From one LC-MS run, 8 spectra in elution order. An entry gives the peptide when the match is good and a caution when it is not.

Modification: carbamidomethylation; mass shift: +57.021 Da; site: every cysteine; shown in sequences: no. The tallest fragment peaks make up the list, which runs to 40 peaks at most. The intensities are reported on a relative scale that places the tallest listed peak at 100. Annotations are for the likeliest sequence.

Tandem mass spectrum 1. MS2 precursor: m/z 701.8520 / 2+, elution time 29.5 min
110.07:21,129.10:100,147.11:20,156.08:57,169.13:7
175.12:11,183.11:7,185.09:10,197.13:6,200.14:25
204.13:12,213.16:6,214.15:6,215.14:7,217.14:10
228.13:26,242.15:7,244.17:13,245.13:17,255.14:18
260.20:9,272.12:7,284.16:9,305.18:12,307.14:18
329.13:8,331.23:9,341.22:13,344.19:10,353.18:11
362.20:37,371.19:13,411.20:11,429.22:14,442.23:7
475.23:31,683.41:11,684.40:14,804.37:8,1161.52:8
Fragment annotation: 129.10 -> y1-H2O, 475.23 -> y4, 147.11 -> y1, 307.14 -> y2, 1161.52 -> y10, 804.37 -> y7
Rank 1: IKDELTNNPACK
Confidence: 0.90
PTMs: only the fixed ones
Theoretical neutral mass: 1401.6922 Da
Intensity explained: 29%
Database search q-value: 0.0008
Neutral mass: 1401.689 Da
Specificity: one end was not made by the enzyme

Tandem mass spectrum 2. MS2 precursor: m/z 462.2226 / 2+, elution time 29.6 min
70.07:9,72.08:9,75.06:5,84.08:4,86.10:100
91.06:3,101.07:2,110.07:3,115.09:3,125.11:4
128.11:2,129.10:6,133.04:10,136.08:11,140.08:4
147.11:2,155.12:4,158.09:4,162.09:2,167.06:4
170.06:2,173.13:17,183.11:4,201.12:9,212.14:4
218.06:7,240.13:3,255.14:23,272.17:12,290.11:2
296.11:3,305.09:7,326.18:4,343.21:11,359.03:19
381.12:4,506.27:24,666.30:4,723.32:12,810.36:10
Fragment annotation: 86.10 -> imm L/I, 506.27 -> y4, 255.14 -> y2-NH3, 173.13 -> a2, 272.17 -> y2, 723.32 -> y6, 343.21 -> y3, 136.08 -> imm Y, 810.36 -> y7, 133.04 -> imm C(cam), 201.12 -> b2, 70.07 -> imm P, 218.06 -> internal GC, 305.09 -> internal SGC, 158.09 -> y1-NH3, 183.11 -> b2-H2O, 326.18 -> y3-NH3, 666.30 -> y5, 381.12 -> internal GCY, 240.13 -> b3-H2O
Rank 1: LSGCYAPR
Confidence: 0.99
PTMs: only the fixed ones
Theoretical neutral mass: 922.4331 Da
Intensity explained: 76%
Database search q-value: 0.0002
Neutral mass: 922.431 Da

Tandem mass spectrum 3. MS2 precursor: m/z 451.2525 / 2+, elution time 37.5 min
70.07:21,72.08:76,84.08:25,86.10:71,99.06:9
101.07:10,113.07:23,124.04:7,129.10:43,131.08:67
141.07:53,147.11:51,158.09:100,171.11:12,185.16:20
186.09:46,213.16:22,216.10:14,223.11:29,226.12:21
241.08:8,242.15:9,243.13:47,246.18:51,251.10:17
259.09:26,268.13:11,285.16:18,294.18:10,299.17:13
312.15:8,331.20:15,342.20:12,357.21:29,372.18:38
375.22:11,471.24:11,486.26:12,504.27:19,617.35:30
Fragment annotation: 158.09 -> a2, 72.08 -> imm V, 86.10 -> imm L/I, 246.18 -> y2, 147.11 -> y1, 243.13 -> internal LE, 186.09 -> b2, 129.10 -> y1-H2O, 372.18 -> internal LEE, 617.35 -> y5, 357.21 -> y3-H2O, 259.09 -> internal EE, 84.08 -> imm K-NH3, 213.16 -> internal VL, 185.16 -> internal VL-CO, 504.27 -> y4, 285.16 -> b3, 171.11 -> internal AV, 342.20 -> internal VLE, 486.26 -> y4-H2O, 375.22 -> y3, 268.13 -> b3-NH3, 471.24 -> internal VLEE, 241.08 -> internal EE-H2O
Rank 1: NAVLEEVK
Confidence: 0.99
PTMs: none
Theoretical neutral mass: 900.4916 Da
Intensity explained: 71%
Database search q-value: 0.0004
Neutral mass: 900.490 Da
Specificity: one end was not made by the enzyme

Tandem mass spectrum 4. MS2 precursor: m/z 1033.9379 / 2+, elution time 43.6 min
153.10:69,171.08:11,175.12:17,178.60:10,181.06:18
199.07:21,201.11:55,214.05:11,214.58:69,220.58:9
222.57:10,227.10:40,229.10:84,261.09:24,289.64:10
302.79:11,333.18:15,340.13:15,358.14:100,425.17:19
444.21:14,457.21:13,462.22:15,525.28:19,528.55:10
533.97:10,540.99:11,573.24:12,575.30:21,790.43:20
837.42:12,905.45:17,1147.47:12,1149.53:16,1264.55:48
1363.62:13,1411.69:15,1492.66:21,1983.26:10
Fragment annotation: 358.14 -> internal EPM, 1264.55 -> y11, 1492.66 -> y13, 575.30 -> y5, 199.07 -> b2-H2O, 790.43 -> y7, 425.17 -> b4-H2O, 905.45 -> y8, 1149.53 -> y10, 333.18 -> y3, 462.22 -> y4, 340.13 -> internal EPM-H2O, 444.21 -> y4-H2O, 1363.62 -> y12, 457.21 -> internal PMEV
Rank 1: ESEPMEVDEDDSKIEADK as its M+1 isotope
Confidence: 0.99
PTMs: none
Theoretical neutral mass: 2064.8681 Da
Intensity explained: 40%
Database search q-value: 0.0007
Neutral mass: 2065.861 Da (M+1 peak)

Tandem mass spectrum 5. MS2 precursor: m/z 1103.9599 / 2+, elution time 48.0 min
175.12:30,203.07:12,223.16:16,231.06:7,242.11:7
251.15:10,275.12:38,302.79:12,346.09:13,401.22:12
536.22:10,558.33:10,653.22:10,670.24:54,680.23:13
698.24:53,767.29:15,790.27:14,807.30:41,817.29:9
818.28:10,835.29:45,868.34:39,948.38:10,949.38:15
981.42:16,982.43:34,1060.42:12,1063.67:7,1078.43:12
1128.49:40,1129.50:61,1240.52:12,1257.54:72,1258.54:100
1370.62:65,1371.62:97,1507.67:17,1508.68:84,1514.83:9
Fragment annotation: 1258.54 -> y10 M+1, 1371.62 -> y11 M+1, 1508.68 -> y12 M+1, 1257.54 -> y10, 1370.62 -> y11, 1129.50 -> y9 M+1, 670.24 -> a6, 698.24 -> b6, 835.29 -> b7, 807.30 -> a7, 1128.49 -> y9, 868.34 -> y7, 275.12 -> internal HH, 982.43 -> y8 M+1, 175.12 -> y1, 1507.67 -> y12, 981.42 -> y8, 223.16 -> internal HI-CO, 949.38 -> b8 M+1, 767.29 -> y6, 680.23 -> b6-H2O, 346.09 -> b3, 203.07 -> a2, 1240.52 -> y10-NH3, 948.38 -> b8, 818.28 -> b7-NH3, 251.15 -> internal HI, 536.22 -> y4, 817.29 -> b7-H2O, 231.06 -> b2
Rank 1: DDDTNHHIEFITACSNCR as its M+2 isotope
Confidence: 0.99
PTMs: only the fixed ones
Theoretical neutral mass: 2203.9011 Da
Intensity explained: 91%
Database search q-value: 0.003
Neutral mass: 2205.905 Da (M+2 peak)

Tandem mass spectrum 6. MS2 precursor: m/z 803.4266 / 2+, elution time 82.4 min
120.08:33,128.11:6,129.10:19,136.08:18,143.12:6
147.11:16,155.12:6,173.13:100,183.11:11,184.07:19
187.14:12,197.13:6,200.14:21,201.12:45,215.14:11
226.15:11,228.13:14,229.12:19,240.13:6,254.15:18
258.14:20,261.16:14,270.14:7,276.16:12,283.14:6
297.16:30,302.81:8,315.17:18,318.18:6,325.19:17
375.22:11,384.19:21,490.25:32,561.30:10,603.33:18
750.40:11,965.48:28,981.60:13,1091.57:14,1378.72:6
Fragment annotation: 173.13 -> a2, 201.12 -> b2, 120.08 -> imm F, 490.25 -> y4, 297.16 -> b3-H2O, 200.14 -> internal IN-CO, 384.19 -> b4-H2O, 258.14 -> y2-H2O, 229.12 -> internal ID, 129.10 -> y1-H2O, 603.33 -> y5, 315.17 -> b3, 147.11 -> y1, 1091.57 -> y10, 228.13 -> internal IN, 261.16 -> internal LF, 276.16 -> y2, 375.22 -> y3, 750.40 -> y6, 183.11 -> b2-H2O, 318.18 -> internal GLF
Rank 1: SINSIGNGLFIDVEK
Confidence: 0.99
PTMs: none
Theoretical neutral mass: 1604.8410 Da
Intensity explained: 69%
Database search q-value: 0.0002
Neutral mass: 1604.839 Da
Specificity: one end was not made by the enzyme

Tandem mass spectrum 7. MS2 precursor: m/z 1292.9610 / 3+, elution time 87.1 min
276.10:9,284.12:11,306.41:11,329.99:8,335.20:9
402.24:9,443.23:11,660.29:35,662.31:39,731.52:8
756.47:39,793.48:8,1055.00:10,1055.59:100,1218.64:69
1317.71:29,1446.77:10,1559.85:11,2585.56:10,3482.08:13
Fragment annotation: 1055.59 -> y10, 1218.64 -> y11, 756.47 -> y7, 1317.71 -> y12
Rank 1: GEDPYISLPNQEDSQEEKQELQVYPSDNLVLAAR as its M+2 isotope
Confidence: 0.55
Close rivals: none of these (confidence 0.45)
Neutral mass: 3875.861 Da (M+2 peak)

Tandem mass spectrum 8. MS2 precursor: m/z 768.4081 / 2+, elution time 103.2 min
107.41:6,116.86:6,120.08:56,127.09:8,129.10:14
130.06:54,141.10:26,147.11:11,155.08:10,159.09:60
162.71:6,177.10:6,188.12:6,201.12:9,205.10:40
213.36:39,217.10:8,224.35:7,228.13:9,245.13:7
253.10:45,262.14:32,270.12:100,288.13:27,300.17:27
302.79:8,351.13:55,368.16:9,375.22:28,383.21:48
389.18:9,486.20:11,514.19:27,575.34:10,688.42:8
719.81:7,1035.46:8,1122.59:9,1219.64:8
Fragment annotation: 120.08 -> imm F, 205.10 -> b2, 262.14 -> y2, 375.22 -> y3, 300.17 -> b3-H2O, 129.10 -> y1-H2O, 147.11 -> y1, 575.34 -> y5, 688.42 -> y6, 177.10 -> a2
Rank 1: FGLPGDFNLSLLDK
Confidence: 0.90
PTMs: none
Theoretical neutral mass: 1534.8031 Da
Intensity explained: 27%
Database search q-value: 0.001
Neutral mass: 1534.802 Da
Specificity: one end was not made by the enzyme

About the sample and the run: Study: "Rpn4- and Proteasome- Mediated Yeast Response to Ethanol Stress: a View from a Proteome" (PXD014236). Biological source: Saccharomyces cerevisiae. Baker's yeast strains (wild type, RPN4 deletion, and reduced-proteasome PRE1 promoter mutant) were exposed briefly to ethanol. The proteomes were compared to see how the ubiquitin-proteasome system and Rpn4 shape the ethanol stress response. Cells lysed by sonication in ProteaseMAX, reduced, alkylated, trypsin digested, desalted on Oasis HLB. Nano LC C18 (120 min gradient) on Q Exactive HF, DDA top 15. Experimental condition: medium: YPD. Protease: trypsin. Instrument = Q Exactive HF.